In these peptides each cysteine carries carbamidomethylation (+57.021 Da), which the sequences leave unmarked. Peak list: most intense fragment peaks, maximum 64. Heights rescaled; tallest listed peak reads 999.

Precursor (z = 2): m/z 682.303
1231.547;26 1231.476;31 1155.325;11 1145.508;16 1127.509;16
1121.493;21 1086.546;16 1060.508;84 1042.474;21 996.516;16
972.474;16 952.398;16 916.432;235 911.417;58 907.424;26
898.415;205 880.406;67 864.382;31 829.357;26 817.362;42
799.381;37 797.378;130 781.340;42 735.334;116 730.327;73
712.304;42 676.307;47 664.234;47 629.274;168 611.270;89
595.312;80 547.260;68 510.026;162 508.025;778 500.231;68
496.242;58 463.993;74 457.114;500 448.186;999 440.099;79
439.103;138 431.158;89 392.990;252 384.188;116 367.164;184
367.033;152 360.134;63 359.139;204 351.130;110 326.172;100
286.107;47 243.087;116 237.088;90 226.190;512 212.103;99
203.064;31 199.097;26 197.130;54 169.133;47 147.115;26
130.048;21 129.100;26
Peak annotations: 448.186 [y(4)] | 916.432 [b(9)] | 898.415 [b(9)-H2O] | 359.139 [internal PNM(ox)] | 629.274 [b(6)] | 384.188 [y(4)-CH4SO] | 735.334 [y(7)] | 351.130 [y(3)] | 326.172 [internal PVE] | 237.088 [y(2)] | 431.158 [y(4)-NH3] | 611.270 [b(6)-H2O] | 1060.508 [y(10)] | 730.327 [b(7)] | 500.231 [b(5)] | 547.260 [y(5)] | 286.107 [b(3)-H2O] | 817.362 [b(8)] | 712.304 [b(7)-H2O] | 203.064 [b(2)] | 864.382 [y(8)] | 1042.474 [y(10)-H2O] | 1127.509 [b(11)]
ID: SDTPVETSVPNM(ox)A
Confidence: very strong
Runners-up: -
Modified residues: oxidation on M12; Chemical formula: C55H90N14O24S; Share of listed intensity explained: 43%; Cleavages seen: 9 of 12

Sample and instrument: The sample: organism: Physcomitrella patens. Proteolysis: trypsin. Data were collected on TripleTOF 5600.